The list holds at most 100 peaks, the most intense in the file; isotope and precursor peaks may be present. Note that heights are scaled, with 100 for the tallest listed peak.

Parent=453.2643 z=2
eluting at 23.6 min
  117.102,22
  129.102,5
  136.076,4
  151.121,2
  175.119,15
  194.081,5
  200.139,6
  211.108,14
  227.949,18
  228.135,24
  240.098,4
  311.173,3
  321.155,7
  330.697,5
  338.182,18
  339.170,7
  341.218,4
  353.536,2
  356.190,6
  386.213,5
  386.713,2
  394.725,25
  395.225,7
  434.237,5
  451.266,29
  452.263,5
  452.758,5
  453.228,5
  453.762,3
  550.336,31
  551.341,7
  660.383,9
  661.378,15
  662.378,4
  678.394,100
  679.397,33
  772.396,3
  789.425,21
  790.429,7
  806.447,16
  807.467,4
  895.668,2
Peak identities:
| m/z | ion |
|---|---|
| 175.119 | y1 |
| 338.182 | y2 |
| 451.266 | y3 |
| 550.336 | y4 |
| 678.394 | y5 |
| 806.447 | y6 |
| 228.135 | b2 |
| 356.190 | b3 |
| 321.155 | y2-NH3 |
| 434.237 | y3-NH3 |
| 789.425 | y6-NH3 |
| 211.108 | b2-NH3 |
| 339.170 | b3-NH3 |
| 200.139 | a2 |
| 341.218 | int. QVL |
| 136.076 | imm(Y) |
| 551.341 | y4 13C |
| 679.397 | y5 13C |
| 790.429 | y6-NH3 13C |
Interpretation: VQQVLYR (99%)
Modified residues: none
Theoretical neutral mass: 904.5131 Da
Precursor mass error: +1.1 ppm
Explained intensity: 69%
Cleavages seen: 6 of 6
Stretches of unproven order: none

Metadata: Organisms in this study: Mus musculus and Heterocephalus glaber. Experimental condition: extract: in-gel tryptic digest. Digested with trypsin. The peptide ions were fragmented by HCD; the mass spectrometer was Orbitrap Exploris 480.